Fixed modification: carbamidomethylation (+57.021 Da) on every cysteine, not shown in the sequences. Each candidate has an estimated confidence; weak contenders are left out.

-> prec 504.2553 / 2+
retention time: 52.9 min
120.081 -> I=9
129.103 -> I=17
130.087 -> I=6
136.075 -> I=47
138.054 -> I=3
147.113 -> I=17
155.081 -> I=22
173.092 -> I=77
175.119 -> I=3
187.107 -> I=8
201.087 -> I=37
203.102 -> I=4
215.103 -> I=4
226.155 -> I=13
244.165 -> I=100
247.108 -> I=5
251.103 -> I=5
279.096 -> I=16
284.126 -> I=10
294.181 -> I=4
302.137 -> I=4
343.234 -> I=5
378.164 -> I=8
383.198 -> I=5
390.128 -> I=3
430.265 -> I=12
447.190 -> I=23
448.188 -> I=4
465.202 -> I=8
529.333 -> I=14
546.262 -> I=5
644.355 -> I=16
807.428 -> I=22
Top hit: AEYDVSVPK (99%)
Precursor error: -1.1 ppm | Cleavages seen: 7 of 8 | Source protein: AHNAK nucleoprotein (Ahnak, A0ABK0LFP9) | Protein positions: 1618-1626
Peaks accounted for:
147.113: y1 +K
244.165: y2 +P
343.234: y3 +V
430.265: y4 +S
529.333: y5 +V
644.355: y6 +D
807.428: y7 +Y
201.087: b2 +AE
129.103: y1-18
130.087: y1-17
226.155: y2-18
173.092: a2
187.107: VS internal
215.103: DV internal
251.103: YD-28 internal
279.096: YD internal
284.126: DVS-18 internal
302.137: DVS internal
378.164: YDV internal
136.075: Imm-Y

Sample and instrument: Sample organism: Rattus norvegicus. Sample conditions: material: neonatal cardiomyocyte and sympathetic neuron co-culture cells; treatment: co-culture with sympathetic stellate neurons. Digest: trypsin. Mass spectrometer: Q Exactive.